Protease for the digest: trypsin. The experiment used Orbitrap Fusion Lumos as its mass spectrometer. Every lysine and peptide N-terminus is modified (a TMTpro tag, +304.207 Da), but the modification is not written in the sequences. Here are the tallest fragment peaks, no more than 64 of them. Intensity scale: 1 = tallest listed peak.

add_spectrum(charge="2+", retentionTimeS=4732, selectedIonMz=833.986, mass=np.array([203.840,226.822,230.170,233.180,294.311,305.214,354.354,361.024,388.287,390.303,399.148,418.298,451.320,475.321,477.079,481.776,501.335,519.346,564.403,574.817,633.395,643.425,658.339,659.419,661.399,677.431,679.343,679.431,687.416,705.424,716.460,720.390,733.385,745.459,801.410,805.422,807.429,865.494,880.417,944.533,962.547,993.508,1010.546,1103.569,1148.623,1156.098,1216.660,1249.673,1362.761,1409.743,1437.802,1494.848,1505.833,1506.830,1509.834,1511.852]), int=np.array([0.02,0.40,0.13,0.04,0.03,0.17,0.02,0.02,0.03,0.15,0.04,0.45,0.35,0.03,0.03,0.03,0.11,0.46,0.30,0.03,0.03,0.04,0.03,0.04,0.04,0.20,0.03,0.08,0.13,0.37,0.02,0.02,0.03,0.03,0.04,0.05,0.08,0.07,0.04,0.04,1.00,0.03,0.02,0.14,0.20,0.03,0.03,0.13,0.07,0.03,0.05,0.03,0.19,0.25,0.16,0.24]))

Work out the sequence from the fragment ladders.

Neutral precursor mass: 1665.957 Da, from m/z 833.986 at charge 2+.

y series, C-terminal residue first, counted from water plus a proton (19.018):
y1 451.320: +432.302 = K(+304.21)
y2 564.403: +113.083 = L/I
y3 679.431: +115.028 = D
y? 865.494: +186.063 = a gap consistent with W, or A + D, or E + G
y? 962.547: +97.053 = P
y? 1148.623: +186.076 = W
y? 1249.673: +101.050 = T
End of the y ladder to MH+: 417.29 = L/I with the terminal +304.21

With a proton (1.007) as the starting point, the b ladder from the N-terminus reads:
b1 418.298: +417.291 = L/I with the terminal +304.21
b2 519.346: +101.048 = T
b3 705.424: +186.078 = W
b? 1103.569: +398.145 = unidentified residues
b? 1216.660: +113.091 = L/I
Delta (MH+ - H2O - last b): 432.29 = K(+304.21)

Partial sequence: LTWP[gap 186.063]DLK. L stands for leucine or isoleucine, which have the same mass.

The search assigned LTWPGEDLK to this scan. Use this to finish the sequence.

186.063 Da is GE, whose residues add up to 186.064.
Whole peptide: calculated 1665.959 Da, measured 1665.957.

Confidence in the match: confident, 99%
Explained peaks: 305.214 [whole tag]; 390.303 [a1]; 399.148 [internal-PGED]; 418.298 [b1]; 451.320 [y1]; 481.776 [y6++]; 501.335 [b2-H2O]; 519.346 [b2]; 564.403 [y2]; 574.817 [y7++]; 677.431 [a3]; 679.431 [y3]; 687.416 [b3-H2O]; 705.424 [b3]; 865.494 [y5]; 944.533 [y6-H2O]; 962.547 [y6]; 1103.569 [b7]; 1148.623 [y7]; 1216.660 [b8]; 1249.673 [y8]